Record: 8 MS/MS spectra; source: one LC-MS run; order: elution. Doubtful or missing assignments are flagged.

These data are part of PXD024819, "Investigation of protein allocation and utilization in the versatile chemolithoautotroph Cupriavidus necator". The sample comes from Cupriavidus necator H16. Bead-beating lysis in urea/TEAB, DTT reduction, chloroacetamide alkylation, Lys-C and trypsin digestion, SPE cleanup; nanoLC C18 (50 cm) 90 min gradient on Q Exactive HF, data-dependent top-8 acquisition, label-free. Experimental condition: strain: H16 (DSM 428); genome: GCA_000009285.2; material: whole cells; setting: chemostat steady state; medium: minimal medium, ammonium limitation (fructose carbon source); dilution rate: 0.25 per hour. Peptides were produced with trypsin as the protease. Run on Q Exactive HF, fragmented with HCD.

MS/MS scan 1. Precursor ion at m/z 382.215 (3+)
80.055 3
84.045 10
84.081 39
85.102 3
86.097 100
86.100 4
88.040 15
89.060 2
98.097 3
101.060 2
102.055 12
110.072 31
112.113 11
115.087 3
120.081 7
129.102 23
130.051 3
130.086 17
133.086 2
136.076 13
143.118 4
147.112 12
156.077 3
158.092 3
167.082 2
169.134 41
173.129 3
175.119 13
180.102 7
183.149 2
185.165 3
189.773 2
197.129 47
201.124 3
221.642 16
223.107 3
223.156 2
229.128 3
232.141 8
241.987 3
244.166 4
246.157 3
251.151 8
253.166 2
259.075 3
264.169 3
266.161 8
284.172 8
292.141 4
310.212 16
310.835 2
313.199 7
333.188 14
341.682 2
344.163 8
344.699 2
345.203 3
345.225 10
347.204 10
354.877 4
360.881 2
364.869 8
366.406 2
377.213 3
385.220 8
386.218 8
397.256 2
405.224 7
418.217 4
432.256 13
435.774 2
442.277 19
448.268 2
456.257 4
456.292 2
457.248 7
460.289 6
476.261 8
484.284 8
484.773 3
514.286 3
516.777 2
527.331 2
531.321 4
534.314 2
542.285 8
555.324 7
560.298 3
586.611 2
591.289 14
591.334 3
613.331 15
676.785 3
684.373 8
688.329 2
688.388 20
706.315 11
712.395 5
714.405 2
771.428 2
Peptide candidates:
#1 (+26)-IGIM(ox)PGHIHK [medium, 80%]
Marked peaks: 84.081 -> Imm-K-NH3 | 86.097 -> Imm-L/I | 110.072 -> Imm-H | 112.113 -> a1+ | 129.102 -> y1-H2O+ | 130.086 -> y1-NH3+ | 147.112 -> y1+ | 169.134 -> a2+ | 197.129 -> b2+ | 266.161 -> y2-H2O+ | 284.172 -> y2+ | 292.141 -> int PGH | 310.212 -> b3+ | 344.699 -> y6++ | 360.881 -> precursor-CH4SO+++ | 386.218 -> y7-CH4SO++ | 397.256 -> y3+ | 405.224 -> int PGHI | 418.217 -> y7++ | 457.248 -> b4+ | 534.314 -> y4+ | 542.285 -> int PGHIH | 591.334 -> y5+ | 688.388 -> y6+ | 771.428 -> y7-CH4SO+

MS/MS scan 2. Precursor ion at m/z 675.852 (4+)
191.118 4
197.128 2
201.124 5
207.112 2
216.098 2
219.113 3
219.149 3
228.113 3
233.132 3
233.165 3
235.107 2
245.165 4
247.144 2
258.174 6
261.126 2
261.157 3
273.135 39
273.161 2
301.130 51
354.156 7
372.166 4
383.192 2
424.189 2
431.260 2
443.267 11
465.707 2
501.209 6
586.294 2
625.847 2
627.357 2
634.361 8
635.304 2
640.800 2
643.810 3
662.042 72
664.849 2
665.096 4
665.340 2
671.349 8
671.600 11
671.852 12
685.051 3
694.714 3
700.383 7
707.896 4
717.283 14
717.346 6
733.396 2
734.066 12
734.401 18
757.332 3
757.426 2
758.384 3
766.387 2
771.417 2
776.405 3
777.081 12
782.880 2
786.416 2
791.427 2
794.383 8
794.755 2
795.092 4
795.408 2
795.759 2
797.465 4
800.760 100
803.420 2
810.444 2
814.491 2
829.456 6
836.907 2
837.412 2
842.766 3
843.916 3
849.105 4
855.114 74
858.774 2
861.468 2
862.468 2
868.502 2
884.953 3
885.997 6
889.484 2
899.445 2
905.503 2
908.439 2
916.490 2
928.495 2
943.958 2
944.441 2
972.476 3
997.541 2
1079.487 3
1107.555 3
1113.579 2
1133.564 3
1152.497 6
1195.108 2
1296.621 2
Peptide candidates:
#1 HYAETN(deam)GRLGSVFPGVEAGLEALRR [high, 98%]
Marked peaks: 207.112 -> int YA-CO | 219.149 -> int VF-CO | 235.107 -> int YA | 247.144 -> int VF | 258.174 -> y4++ | 273.135 -> a2+ | 301.130 -> b2+ | 354.156 -> b3-H2O+ | 372.166 -> b3+ | 383.192 -> int PGVE | 443.267 -> y8++ | 465.707 -> b8++ | 501.209 -> b4+ | 625.847 -> y12-NH3++ | 627.357 -> y5-NH3+ | 634.361 -> y12++ | 643.810 -> b12++ | 662.042 -> y19+++ | 671.349 -> precursor-H2O++++ | 671.600 -> precursor-NH3++++ | 671.852 -> precursor-NH3++++ isotope | 700.383 -> y20+++ | 707.896 -> y13++ | 717.283 -> b6+ | 717.346 -> b13++ | 734.066 -> y21+++ | 734.401 -> y21+++ isotope | 757.426 -> y14++ | 777.081 -> y22+++ | 794.383 -> b15++ | 797.465 -> y7-NH3+ | 800.760 -> y23+++ | 814.491 -> y7+ | 829.456 -> y16++ | 842.766 -> b24+++ | 843.916 -> b16++ | 855.114 -> y24+++ | 868.502 -> y8-NH3+ | 885.997 -> y17++ | 908.439 -> b17++ | 943.958 -> b18++ | 997.541 -> y9-NH3+

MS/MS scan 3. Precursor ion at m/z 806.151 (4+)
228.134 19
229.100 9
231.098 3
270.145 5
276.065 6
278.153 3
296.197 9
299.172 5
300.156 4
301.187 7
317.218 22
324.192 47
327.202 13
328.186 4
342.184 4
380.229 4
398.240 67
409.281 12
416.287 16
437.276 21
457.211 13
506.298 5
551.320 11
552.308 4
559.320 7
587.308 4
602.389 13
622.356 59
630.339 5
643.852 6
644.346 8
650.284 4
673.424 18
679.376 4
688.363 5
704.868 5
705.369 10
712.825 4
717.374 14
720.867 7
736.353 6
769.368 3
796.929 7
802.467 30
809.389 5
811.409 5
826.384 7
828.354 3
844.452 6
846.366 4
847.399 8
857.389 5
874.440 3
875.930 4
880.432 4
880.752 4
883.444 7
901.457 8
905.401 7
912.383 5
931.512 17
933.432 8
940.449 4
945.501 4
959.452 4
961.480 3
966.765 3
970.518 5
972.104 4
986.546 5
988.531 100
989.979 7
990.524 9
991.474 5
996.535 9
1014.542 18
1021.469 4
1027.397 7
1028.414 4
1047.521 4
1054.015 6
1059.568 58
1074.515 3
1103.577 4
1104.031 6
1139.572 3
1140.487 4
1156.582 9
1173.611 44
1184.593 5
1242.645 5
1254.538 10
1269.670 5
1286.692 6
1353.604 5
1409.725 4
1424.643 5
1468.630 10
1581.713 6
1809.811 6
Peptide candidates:
#1 VFFVHSPSIPMLDVNIDFDAGSRYDPPGK selected as M+1 [high, 99%]
Marked peaks: 301.187 -> y3+ | 380.229 -> y4-H2O+ | 398.240 -> y4+ | 630.339 -> b5+ | 712.825 -> y13++ | 717.374 -> b6+ | 736.353 -> y20+++ | 769.368 -> y14++ | 826.384 -> y15++ | 875.930 -> y16++ | 883.444 -> b8-H2O+ | 901.457 -> b8+ | 933.432 -> y17++ | 959.452 -> y9-NH3+ | 986.546 -> a9+ | 989.979 -> y18++ | 996.535 -> b9-H2O+ | 1014.542 -> b9+ | 1047.521 -> y10+ | 1104.031 -> y20++ | 1242.645 -> b11+ | 1424.643 -> y13+

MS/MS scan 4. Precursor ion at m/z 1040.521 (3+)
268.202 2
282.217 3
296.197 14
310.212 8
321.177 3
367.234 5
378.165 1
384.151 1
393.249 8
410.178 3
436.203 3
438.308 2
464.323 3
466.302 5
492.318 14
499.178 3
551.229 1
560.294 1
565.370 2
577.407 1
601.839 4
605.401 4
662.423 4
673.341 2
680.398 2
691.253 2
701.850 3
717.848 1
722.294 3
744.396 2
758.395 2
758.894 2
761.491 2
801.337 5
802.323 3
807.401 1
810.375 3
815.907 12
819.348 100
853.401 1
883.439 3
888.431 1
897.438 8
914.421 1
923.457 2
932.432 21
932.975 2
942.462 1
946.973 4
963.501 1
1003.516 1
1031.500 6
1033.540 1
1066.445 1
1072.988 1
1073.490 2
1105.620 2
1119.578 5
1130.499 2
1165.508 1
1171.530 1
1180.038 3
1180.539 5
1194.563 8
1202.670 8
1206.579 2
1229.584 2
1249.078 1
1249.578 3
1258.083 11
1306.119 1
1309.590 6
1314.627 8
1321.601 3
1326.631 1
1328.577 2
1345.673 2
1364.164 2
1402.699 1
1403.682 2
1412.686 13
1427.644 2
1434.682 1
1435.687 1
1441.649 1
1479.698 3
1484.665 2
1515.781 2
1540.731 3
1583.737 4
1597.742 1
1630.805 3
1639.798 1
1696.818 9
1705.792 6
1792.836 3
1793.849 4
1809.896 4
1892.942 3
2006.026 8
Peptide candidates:
#1 (+26)-LGVPVIGVVDTNHSPEGIDYVIPGNDDSSK [fairly high, 90%]
Marked peaks: 268.202 -> a3+ | 296.197 -> b3+ | 310.212 -> int PVI | 321.177 -> y3+ | 367.234 -> int PVIG | 378.165 -> int DYV | 384.151 -> int PGND | 393.249 -> b4+ | 410.178 -> y8++ | 436.203 -> y4+ | 464.323 -> a5+ | 466.302 -> int PVIGV | 492.318 -> b5+ | 499.178 -> int PGNDD | 551.229 -> y5+ | 565.370 -> int PVIGVV | 577.407 -> a6+ | 605.401 -> b6+ | 662.423 -> b7+ | 722.294 -> y7+ | 761.491 -> b8+ | 801.337 -> y8-H2O+ | 802.323 -> y8-NH3+ | 819.348 -> y8+ | 853.401 -> y16++ | 914.421 -> y9-H2O+ | 932.432 -> y9+ | 963.501 -> b19++ | 1031.500 -> y10+ | 1072.988 -> y20++ | 1073.490 -> y20++ isotope | 1130.499 -> y21++ | 1171.530 -> y22-NH3++ | 1180.038 -> y22++ | 1180.539 -> y22++ isotope | 1194.563 -> y11+ | 1249.078 -> y24-H2O++ | 1249.578 -> y24-NH3++ | 1258.083 -> y24++ | 1306.119 -> y25-NH3++ | 1309.590 -> y12+ | 1314.627 -> y25++ | 1364.164 -> y26++ | 1403.682 -> y27-H2O++ | 1412.686 -> y27++ | 1479.698 -> y14+ | 1705.792 -> y16+ | 1792.836 -> y17+ | 1793.849 -> y17+ isotope

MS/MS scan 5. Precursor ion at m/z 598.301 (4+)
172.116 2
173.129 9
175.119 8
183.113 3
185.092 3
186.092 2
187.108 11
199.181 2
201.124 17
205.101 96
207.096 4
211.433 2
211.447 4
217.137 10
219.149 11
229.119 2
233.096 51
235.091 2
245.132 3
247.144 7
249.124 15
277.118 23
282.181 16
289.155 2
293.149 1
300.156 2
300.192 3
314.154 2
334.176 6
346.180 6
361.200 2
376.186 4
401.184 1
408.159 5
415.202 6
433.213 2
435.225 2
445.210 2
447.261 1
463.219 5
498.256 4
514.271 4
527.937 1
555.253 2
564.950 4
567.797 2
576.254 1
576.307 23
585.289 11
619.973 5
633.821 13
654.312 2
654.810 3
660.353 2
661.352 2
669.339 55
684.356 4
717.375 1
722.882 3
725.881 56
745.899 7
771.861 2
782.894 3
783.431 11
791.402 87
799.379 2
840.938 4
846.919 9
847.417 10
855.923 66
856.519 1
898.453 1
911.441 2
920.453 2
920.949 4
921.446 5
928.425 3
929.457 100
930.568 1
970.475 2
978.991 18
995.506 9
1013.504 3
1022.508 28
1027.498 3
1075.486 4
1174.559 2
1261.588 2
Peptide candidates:
#1 TMLSVFEMLADRPDVVSHWR selected as M+1 [high, 99%]
Marked peaks: 173.129 -> int LS-CO | 175.119 -> y1+ | 183.113 -> int LS-H2O | 187.108 -> int SV | 201.124 -> int LS | 205.101 -> a2+ | 217.137 -> int ML-CO | 219.149 -> int VF-CO | 233.096 -> b2+ | 245.132 -> int ML | 247.144 -> int VF | 249.124 -> int FE-CO | 277.118 -> int FE | 282.181 -> int LSV-H2O | 293.149 -> y4++ | 300.156 -> y7+++ | 300.192 -> int LSV | 334.176 -> int SVF | 346.180 -> b3+ | 361.200 -> y2+ | 376.186 -> int VFE | 408.159 -> int FEM | 415.202 -> b4-H2O+ | 433.213 -> b4+ | 445.210 -> int EMLA | 447.261 -> int LSVF | 463.219 -> int SVFE | 498.256 -> y3+ | 514.271 -> b5-H2O+ | 527.937 -> y13+++ | 567.797 -> y9-NH3++ | 576.307 -> y9++ | 585.289 -> y4+ | 619.973 -> y15+++ | 633.821 -> y10++ | 669.339 -> y11++ | 684.356 -> y5+ | 717.375 -> y12-NH3++ | 725.881 -> y12++ | 782.894 -> y13-NH3++ | 783.431 -> y6+ | 791.402 -> y13++ | 846.919 -> y14-H2O++ | 847.417 -> y14-NH3++ | 855.923 -> y14++ | 898.453 -> y7+ | 920.453 -> y15-H2O++ | 920.949 -> y15-NH3++ | 921.446 -> y15-NH3++ isotope | 929.457 -> y15++ | 970.475 -> y16-NH3++ | 978.991 -> y16++ | 995.506 -> y8+ | 1013.504 -> y17-H2O++ | 1022.508 -> y17++

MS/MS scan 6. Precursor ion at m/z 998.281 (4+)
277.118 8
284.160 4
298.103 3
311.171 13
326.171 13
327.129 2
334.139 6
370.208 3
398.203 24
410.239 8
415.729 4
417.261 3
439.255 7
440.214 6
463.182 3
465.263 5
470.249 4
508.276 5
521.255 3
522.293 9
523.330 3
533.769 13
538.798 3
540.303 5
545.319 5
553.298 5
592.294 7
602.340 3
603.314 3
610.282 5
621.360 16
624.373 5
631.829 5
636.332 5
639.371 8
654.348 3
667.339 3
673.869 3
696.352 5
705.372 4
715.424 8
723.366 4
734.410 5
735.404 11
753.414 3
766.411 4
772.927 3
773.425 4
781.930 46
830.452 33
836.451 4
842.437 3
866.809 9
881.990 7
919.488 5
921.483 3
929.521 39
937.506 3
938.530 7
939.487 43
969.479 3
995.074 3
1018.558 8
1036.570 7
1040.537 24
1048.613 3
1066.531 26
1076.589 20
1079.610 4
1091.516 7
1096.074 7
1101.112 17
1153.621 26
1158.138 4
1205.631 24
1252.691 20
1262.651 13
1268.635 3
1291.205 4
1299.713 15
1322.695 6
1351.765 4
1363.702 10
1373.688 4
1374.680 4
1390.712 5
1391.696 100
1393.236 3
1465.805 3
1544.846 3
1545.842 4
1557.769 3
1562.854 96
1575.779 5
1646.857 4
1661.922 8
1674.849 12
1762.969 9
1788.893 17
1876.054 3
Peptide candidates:
#1 RIFGAGLDVFEGEPSVNPDLLTVPNVVLTPHIASASEK selected as M+1 [high, 99%]
Marked peaks: 277.118 -> int FE | 284.160 -> int PSV | 311.171 -> int VNP | 326.171 -> int PDL | 327.129 -> int NPD | 334.139 -> int FEG | 398.203 -> int PSVN | 410.239 -> int VPNV | 415.729 -> b8++ | 417.261 -> b3+ | 439.255 -> int PDLL | 440.214 -> int NPDL | 463.182 -> int FEGE | 465.263 -> b9++ | 470.249 -> y9++ | 521.255 -> y5+ | 538.798 -> b10++ | 540.303 -> int PDLLT | 545.319 -> b5+ | 592.294 -> y6+ | 602.340 -> b6+ | 603.314 -> b11++ | 610.282 -> int PSVNPD | 624.373 -> int PNVVLT | 631.829 -> b12++ | 639.371 -> int PDLLTV | 696.352 -> b13++ | 705.372 -> y7+ | 715.424 -> b7+ | 734.410 -> y21+++ | 772.927 -> y15-H2O++ | 773.425 -> y15-H2O++ isotope | 781.930 -> y15++ | 830.452 -> b8+ | 842.437 -> y8+ | 866.809 -> y25+++ | 881.990 -> y17++ | 921.483 -> y9-H2O+ | 929.521 -> b9+ | 938.530 -> y18++ | 939.487 -> y9+ | 995.074 -> y19++ | 1040.537 -> y10+ | 1076.589 -> b10+ | 1101.112 -> y21++ | 1153.621 -> y11+ | 1158.138 -> y22++ | 1205.631 -> b11+ | 1252.691 -> y12+ | 1262.651 -> b12+ | 1291.205 -> y25-NH3++ | 1299.713 -> y25++ | 1351.765 -> y13+ | 1363.702 -> a13+ | 1373.688 -> b13-H2O+ | 1374.680 -> b13-NH3+ | 1391.696 -> b13+ | 1465.805 -> y14+ | 1544.846 -> y15-H2O+ | 1545.842 -> y15-H2O+ isotope | 1557.769 -> b15-H2O+ | 1562.854 -> y15+ | 1575.779 -> b15+ | 1646.857 -> a16+ | 1661.922 -> y16+ | 1674.849 -> b16+ | 1762.969 -> y17+ | 1788.893 -> b17+ | 1876.054 -> y18+

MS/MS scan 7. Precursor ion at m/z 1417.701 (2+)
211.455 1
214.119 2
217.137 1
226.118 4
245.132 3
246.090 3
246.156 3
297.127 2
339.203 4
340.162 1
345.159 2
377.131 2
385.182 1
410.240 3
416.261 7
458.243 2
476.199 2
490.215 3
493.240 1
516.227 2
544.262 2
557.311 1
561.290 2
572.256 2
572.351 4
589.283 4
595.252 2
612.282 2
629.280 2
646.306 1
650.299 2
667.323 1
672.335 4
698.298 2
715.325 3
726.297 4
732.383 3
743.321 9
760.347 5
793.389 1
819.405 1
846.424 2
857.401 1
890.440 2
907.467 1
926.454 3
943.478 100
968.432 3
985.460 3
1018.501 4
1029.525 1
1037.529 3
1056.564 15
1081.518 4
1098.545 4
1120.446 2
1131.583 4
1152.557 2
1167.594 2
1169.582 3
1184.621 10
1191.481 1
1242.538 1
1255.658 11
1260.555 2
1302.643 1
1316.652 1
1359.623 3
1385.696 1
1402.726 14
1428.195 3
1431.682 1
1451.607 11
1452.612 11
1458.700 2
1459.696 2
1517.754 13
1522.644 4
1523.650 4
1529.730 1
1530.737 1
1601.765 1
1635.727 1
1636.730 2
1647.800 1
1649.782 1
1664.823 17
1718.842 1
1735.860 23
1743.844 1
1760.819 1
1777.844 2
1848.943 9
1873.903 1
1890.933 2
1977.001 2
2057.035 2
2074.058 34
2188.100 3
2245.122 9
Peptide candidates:
#1 LMMNVGNPQLAFDFAQIPNC(cam)GVGLAR selected as M+1 [high, 99%]
Marked peaks: 214.119 -> int NV | 217.137 -> a2+ | 226.118 -> int PQ | 245.132 -> b2+ | 246.090 -> int MN | 246.156 -> y2+ | 339.203 -> int PQL | 340.162 -> int NPQ | 345.159 -> int MNV | 377.131 -> int MMN | 385.182 -> int NVGN | 410.240 -> int PQLA | 416.261 -> y4+ | 476.199 -> int MMNV | 490.215 -> b4+ | 557.311 -> int PQLAF | 561.290 -> a5+ | 572.256 -> b5-NH3+ | 572.351 -> y6+ | 589.283 -> b5+ | 629.280 -> b6-NH3+ | 646.306 -> b6+ | 672.335 -> int PQLAFD | 732.383 -> y7+ | 743.321 -> b7-NH3+ | 760.347 -> b7+ | 846.424 -> y8+ | 857.401 -> b8+ | 926.454 -> y9-NH3+ | 943.478 -> y9+ | 968.432 -> b9-NH3+ | 985.460 -> b9+ | 1037.529 -> y19++ | 1056.564 -> y10+ | 1081.518 -> b10-NH3+ | 1098.545 -> b10+ | 1152.557 -> b11-NH3+ | 1167.594 -> y11-NH3+ | 1169.582 -> b11+ | 1184.621 -> y11+ | 1255.658 -> y12+ | 1316.652 -> b12+ | 1385.696 -> y13-NH3+ | 1402.726 -> y13+ | 1431.682 -> b13+ | 1517.754 -> y14+ | 1647.800 -> y15-NH3+ | 1649.782 -> b15+ | 1664.823 -> y15+ | 1718.842 -> y16-NH3+ | 1735.860 -> y16+ | 1760.819 -> b16-NH3+ | 1777.844 -> b16+ | 1848.943 -> y17+ | 1873.903 -> b17-NH3+ | 1890.933 -> b17+ | 1977.001 -> y18+ | 2057.035 -> y19-NH3+ | 2074.058 -> y19+ | 2188.100 -> y20+ | 2245.122 -> y21+

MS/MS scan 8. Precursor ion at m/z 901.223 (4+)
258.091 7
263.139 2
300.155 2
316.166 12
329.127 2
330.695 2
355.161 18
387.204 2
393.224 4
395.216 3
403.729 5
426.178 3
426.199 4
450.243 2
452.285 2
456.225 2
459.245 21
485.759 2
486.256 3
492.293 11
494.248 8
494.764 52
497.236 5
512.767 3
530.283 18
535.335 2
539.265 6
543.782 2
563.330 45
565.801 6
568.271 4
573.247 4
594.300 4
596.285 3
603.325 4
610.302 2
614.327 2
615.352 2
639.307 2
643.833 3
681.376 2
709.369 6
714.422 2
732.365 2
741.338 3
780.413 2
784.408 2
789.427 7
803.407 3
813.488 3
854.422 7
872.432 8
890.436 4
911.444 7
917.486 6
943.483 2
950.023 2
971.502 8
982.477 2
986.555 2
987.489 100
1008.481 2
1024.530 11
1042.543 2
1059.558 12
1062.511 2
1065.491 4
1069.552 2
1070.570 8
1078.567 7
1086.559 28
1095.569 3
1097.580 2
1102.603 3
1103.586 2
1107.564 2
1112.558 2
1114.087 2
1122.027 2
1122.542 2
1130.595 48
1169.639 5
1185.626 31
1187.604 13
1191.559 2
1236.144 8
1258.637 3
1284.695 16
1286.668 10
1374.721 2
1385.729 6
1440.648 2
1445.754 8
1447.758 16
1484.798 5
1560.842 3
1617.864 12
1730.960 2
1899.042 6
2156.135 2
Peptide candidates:
#1 HAALVAPEQAAAPFAPC(cam)PALGLYVVVPSAEWIER selected as M+1 [high, 99%]
Marked peaks: 258.091 -> int PC(cam) | 263.139 -> int YV | 316.166 -> int APF | 329.127 -> int APC(cam) | 330.695 -> b7++ | 355.161 -> int PEQ | 387.204 -> int AAPF | 393.224 -> b4+ | 395.216 -> b8++ | 426.178 -> int APC(cam)P | 426.199 -> int APEQ | 450.243 -> b9-H2O++ | 452.285 -> int PALGL | 459.245 -> b9++ | 485.759 -> b10-H2O++ | 486.256 -> b10-NH3++ | 492.293 -> b5+ | 494.248 -> y8++ | 494.764 -> b10++ | 497.236 -> int PEQAA | 530.283 -> b11++ | 535.335 -> a6+ | 539.265 -> int PC(cam)PAL | 543.782 -> y9++ | 563.330 -> b6+ | 565.801 -> b12++ | 568.271 -> int PEQAAA | 573.247 -> int PFAPC(cam) | 596.285 -> int PC(cam)PALG | 603.325 -> y4+ | 614.327 -> b13++ | 615.352 -> int PALGLY | 732.365 -> y5+ | 789.427 -> b8+ | 803.407 -> y6+ | 872.432 -> y7-H2O+ | 890.436 -> y7+ | 917.486 -> b9+ | 950.023 -> y17++ | 971.502 -> b10-NH3+ | 987.489 -> y8+ | 1059.558 -> b11+ | 1078.567 -> y19++ | 1086.559 -> y9+ | 1102.603 -> a12+ | 1114.087 -> y20++ | 1130.595 -> b12+ | 1185.626 -> y10+ | 1236.144 -> y22++ | 1284.695 -> y11+ | 1374.721 -> b14+ | 1445.754 -> b15+ | 1447.758 -> y12+ | 1560.842 -> y13+ | 1617.864 -> y14+ | 1730.960 -> y15+ | 1899.042 -> y17+ | 2156.135 -> y19+